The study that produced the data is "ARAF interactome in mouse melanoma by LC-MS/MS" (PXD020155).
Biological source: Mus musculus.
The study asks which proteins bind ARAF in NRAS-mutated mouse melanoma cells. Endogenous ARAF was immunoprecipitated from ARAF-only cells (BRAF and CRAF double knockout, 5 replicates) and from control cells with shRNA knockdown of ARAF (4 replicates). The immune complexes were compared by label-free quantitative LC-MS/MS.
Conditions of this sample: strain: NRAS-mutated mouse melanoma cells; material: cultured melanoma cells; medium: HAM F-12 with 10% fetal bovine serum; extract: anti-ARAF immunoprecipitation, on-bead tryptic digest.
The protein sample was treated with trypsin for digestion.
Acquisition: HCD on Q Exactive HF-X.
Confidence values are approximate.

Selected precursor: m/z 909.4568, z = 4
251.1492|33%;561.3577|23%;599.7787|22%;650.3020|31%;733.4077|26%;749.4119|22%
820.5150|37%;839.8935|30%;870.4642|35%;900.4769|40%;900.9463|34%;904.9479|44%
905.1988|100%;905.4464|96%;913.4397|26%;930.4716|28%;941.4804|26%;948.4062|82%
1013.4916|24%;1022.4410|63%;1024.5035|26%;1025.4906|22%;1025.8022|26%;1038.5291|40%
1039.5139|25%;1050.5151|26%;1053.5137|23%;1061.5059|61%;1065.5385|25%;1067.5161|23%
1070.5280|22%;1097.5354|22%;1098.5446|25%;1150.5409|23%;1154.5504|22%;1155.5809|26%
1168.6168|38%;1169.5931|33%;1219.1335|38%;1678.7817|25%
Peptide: MLRTESDDLHTFLFEIRETTESLHGDISTLK 90%
Elemental formula: C158H252N42O54S; Monoisotopic mass: 3633.7985 Da; Share of listed intensity explained: 48%; Backbone bonds with an ion: 8 of 30; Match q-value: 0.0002; Protein match: Nuclear pore complex protein Nup214 (Nup214, Q80U93); Location: 733-763; Protein's organism: Mus musculus
Interpreted peaks: [(251.1492, "internal LH"), (561.3577, "y5"), (599.7787, "b10++"), (650.3020, "b11++"), (733.4077, "y7"), (870.4642, "y8"), (900.4769, "y16++"), (904.9479, "precursor-H2O++++"), (905.1988, "precursor-NH3++++"), (905.4464, "precursor-NH3++++ 13C"), (948.4062, "b8"), (1025.4906, "b26+++"), (1038.5291, "y18++"), (1168.6168, "y20++"), (1219.1335, "y21++")]